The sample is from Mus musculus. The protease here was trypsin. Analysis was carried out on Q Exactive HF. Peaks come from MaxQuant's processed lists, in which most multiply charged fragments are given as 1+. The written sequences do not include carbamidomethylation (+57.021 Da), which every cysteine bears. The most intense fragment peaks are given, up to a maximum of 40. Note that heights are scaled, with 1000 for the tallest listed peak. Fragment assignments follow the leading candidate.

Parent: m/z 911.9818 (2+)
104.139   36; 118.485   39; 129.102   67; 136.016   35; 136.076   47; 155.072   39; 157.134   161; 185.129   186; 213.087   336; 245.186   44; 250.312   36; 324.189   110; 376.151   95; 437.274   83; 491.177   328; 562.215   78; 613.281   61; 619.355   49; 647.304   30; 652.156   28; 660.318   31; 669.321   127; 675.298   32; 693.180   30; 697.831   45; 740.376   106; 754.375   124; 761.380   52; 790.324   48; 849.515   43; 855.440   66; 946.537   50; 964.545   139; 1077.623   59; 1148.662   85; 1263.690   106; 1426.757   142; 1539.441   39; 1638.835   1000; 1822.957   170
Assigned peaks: nothing assigned
Rank 1: not identified
Measured neutral mass: 1821.949 Da